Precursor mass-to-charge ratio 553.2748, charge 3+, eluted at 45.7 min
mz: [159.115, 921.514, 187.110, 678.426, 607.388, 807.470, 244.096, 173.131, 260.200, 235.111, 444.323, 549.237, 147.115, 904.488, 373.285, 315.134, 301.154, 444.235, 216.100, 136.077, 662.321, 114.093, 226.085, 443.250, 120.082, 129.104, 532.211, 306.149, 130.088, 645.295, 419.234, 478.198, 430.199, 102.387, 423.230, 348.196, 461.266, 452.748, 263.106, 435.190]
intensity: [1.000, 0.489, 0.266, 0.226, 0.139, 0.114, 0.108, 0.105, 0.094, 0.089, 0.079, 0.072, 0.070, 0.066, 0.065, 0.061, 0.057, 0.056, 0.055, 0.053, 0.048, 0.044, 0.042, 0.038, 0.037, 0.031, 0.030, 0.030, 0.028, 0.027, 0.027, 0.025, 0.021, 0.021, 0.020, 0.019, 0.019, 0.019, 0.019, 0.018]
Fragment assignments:
147.115,y1 +K
263.106,b2 +DF
129.104,y1-H2O
130.088,y1-NH3
235.111,a2
306.149,a3
120.082,imm. F
136.077,imm. Y
Candidates:
- DFASAWTTDYKQPK, tentative
Observed mass: 1656.803 Da

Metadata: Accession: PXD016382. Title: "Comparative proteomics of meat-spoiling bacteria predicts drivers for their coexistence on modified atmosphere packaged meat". Sample conditions: material: bacterial cells; medium: meat simulation medium; time: exponential growth phase. The peptides come from proteins digested with trypsin. Instrument: Q Exactive HF-X, HCD.